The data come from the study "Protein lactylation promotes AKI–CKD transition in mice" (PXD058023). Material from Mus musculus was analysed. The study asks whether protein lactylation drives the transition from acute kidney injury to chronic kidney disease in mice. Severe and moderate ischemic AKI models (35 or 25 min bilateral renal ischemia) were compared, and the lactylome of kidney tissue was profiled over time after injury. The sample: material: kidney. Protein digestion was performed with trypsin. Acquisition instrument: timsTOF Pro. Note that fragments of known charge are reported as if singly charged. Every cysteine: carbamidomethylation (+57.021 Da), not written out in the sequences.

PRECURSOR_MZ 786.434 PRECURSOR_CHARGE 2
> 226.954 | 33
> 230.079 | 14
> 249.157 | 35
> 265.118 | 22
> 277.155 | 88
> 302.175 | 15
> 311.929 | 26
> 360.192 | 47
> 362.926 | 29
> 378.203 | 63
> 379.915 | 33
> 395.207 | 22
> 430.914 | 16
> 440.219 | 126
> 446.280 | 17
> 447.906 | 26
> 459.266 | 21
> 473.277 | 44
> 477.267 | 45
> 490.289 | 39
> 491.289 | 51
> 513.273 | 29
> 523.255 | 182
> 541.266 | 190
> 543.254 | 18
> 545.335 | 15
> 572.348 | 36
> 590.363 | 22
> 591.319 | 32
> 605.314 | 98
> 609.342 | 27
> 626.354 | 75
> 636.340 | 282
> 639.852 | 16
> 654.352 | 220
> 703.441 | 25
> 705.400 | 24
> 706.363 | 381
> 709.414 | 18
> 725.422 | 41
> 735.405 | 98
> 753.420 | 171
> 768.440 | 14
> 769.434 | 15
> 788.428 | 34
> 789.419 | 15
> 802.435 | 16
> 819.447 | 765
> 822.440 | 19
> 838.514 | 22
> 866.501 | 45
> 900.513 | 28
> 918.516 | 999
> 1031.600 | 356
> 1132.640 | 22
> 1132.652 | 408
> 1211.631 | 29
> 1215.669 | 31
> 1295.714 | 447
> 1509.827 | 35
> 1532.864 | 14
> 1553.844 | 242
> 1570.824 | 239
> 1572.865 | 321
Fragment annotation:
- 918.516: y7
- 819.447: y6
- 1295.714: y10
- 706.363: y5
- 1031.600: y8
- 636.340: b5-18
- 654.352: b5
- 541.266: b4
- 523.255: b4-18
- 753.420: b6
- 440.219: b3
- 605.314: y4
- 735.405: b6-18
- 277.155: b2
- 626.354: a5
- 378.203: int LYT
- 491.289: int LYTL
- 360.192: int LYT-18
- 866.501: b7
- 725.422: a6
- 490.289: y3
- 249.157: a2
- 513.273: a4
- 900.513: y7-18
- 265.118: int YT
- 838.514: a7
- 1132.640: y9
- 639.852: b10-18^2
Sequence: YLYTLVITDK[hydroxyisobutyryl]EK, good, 90%
Elemental formula: C74H118N14O23; Calculated mass: 1570.8494 Da; Bonds covered: 8 of 11; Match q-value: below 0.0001; Protein: Large ribosomal subunit protein eL38 (Rpl38, Q9JJI8); Protein positions: 41-52; Taxon: Mus musculus; Neutral mass: 1570.853 Da